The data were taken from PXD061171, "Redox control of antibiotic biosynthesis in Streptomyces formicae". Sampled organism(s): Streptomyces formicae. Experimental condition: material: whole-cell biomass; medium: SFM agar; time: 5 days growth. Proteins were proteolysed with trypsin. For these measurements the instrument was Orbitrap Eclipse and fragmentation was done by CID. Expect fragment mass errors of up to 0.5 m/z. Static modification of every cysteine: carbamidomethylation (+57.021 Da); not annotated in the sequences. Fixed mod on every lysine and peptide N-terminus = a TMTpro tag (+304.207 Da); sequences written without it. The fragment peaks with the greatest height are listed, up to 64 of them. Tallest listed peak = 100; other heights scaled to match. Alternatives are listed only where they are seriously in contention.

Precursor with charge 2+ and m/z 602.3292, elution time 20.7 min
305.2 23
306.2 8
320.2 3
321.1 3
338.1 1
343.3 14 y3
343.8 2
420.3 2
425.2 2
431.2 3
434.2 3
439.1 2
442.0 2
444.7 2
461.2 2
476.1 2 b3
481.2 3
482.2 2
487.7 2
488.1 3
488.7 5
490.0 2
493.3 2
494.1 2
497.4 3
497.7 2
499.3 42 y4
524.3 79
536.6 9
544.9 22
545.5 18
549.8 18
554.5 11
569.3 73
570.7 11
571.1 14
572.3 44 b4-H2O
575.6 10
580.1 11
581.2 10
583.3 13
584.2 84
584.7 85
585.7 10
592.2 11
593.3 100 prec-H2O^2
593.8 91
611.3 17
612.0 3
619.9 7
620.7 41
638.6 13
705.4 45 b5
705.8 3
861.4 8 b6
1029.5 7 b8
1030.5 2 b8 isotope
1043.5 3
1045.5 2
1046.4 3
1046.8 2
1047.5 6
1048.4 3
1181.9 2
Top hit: GGGNDRPAR
How sure: 0.95
Theoretical neutral mass: 1202.6441 Da; Protein's organism: Streptomyces formicae; Neutral mass: 1202.644 Da; Residues whose order the peaks leave open: G1-G3, N4-D5, P7-A8